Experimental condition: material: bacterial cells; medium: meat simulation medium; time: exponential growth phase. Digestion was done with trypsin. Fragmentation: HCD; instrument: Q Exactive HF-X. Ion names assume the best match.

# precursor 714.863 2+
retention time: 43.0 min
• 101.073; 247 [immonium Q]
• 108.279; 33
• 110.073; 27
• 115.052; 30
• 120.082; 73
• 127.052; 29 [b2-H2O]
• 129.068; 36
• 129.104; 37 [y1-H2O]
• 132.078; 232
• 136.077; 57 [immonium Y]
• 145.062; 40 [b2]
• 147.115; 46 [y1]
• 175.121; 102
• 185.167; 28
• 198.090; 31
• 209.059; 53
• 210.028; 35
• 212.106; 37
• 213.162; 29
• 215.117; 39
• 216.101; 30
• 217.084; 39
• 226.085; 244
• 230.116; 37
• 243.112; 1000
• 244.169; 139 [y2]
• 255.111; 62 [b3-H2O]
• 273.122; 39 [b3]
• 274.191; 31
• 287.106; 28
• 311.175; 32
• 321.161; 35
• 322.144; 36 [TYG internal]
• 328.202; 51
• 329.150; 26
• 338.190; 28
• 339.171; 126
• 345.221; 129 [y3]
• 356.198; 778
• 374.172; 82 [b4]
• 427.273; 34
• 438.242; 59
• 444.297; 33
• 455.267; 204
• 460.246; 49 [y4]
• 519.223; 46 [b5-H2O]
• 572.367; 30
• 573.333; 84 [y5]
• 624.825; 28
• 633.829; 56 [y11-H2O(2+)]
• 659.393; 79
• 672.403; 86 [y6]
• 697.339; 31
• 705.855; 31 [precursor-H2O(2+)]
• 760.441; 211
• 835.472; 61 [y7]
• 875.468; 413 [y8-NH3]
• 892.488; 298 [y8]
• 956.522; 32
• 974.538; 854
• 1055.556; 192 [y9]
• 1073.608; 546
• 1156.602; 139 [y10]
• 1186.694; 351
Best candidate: GSQTYGYVLDTPK (confidence 99%)
Molecular formula: C64H97N15O22; Neutral mass: 1427.711 Da
Another precursor seems to contribute: NQLVVDTSQVAVR/2 at m/z 714.90, with y1 175.121, b2 243.112, y2 274.191, b3 356.198, y4 444.297, b4 455.267, y6 659.393, y7 760.441, y9 974.538, y10 1073.608, y11 1186.694